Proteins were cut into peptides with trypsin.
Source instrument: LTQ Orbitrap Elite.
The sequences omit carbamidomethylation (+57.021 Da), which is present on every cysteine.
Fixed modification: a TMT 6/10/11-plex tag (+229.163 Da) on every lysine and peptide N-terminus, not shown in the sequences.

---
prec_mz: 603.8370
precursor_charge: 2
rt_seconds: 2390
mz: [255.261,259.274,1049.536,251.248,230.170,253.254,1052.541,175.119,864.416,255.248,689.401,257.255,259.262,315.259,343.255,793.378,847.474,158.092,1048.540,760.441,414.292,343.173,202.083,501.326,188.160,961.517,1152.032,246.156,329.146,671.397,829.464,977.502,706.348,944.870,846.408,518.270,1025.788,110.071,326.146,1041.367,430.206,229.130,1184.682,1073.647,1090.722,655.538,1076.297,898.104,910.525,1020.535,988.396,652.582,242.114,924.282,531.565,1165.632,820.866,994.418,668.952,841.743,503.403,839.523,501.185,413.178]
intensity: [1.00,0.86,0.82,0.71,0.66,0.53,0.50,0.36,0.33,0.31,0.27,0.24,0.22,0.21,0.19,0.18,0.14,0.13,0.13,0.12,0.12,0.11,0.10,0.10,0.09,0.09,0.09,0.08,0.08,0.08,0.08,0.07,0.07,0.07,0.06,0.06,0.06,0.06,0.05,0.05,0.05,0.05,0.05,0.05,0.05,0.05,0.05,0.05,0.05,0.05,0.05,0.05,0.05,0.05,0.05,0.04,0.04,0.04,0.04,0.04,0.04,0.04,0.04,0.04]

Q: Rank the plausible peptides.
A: LASTSASNAR
Reliability: 99%

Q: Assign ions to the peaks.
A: 158.092 [y1-NH3] | 175.119 [y1] | 229.130 [y2-NH3] | 230.170 [whole tag] | 246.156 [y2] | 315.259 [a1] | 343.173 [y3-NH3] | 343.255 [b1] | 414.292 [b2] | 430.206 [y4-NH3] | 501.326 [b3] | 518.270 [y5] | 671.397 [b5-H2O] | 689.401 [b5] | 706.348 [y7] | 760.441 [b6] | 793.378 [y8] | 829.464 [b7-H2O] | 846.408 [y9-H2O] | 847.474 [b7] | 864.416 [y9] | 961.517 [b8]

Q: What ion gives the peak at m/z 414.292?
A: m/z 414.292 is labelled b2, which refers to the first 2 residues (LA), charge 1+.

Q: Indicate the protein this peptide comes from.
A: Drebrin-like protein (MGAL_10B017490, A0A8B6H197), residues 284 to 293.

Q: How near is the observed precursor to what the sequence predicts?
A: Compared with the calculated m/z (603.8356), the error amounts to +2.3 ppm.

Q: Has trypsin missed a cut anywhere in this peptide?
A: Missed sites: 0.